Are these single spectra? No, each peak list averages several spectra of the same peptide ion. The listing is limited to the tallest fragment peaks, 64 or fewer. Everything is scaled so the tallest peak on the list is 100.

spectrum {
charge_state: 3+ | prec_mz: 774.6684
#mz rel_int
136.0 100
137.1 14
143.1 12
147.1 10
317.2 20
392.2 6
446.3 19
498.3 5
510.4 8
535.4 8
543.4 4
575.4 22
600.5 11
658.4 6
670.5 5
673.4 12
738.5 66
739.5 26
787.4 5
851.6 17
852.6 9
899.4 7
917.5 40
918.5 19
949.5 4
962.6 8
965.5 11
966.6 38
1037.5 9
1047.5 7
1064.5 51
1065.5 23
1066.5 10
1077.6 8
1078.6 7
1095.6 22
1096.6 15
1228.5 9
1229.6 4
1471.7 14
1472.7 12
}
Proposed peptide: MQEHFEDFYEDIYEELGK - 0.99
Calculated monoisotopic mass: 2320.9834 Da
Share of listed intensity explained: 79%
Backbone bonds with an ion: 11 of 17
Order not fixed by the main ion series: M1-F5, E6-D7, L16-G17
What each peak is: Imm-Y = 136.0 | y1 = 147.1 | y3 = 317.2 | y4 = 446.3 | a4 = 498.3 | y5 = 575.4 | b5 = 673.4 | y6 = 738.5 | y6 13C = 739.5 | y7 = 851.6 | y7 13C = 852.6 | b7 = 917.5 | b7 13C = 918.5 | y8-NH3 = 949.5 | y8 = 966.6 | b8-NH3 = 1047.5 | b8 = 1064.5 | b8 13C = 1065.5 | y9-H2O = 1077.6 | y9 = 1095.6 | y9 13C = 1096.6 | b11 = 1471.7 | b11 13C = 1472.7

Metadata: The sample comes from Zea mays. The technique used to fragment the peptides was HCD. Fragment tolerance: 0.5 m/z.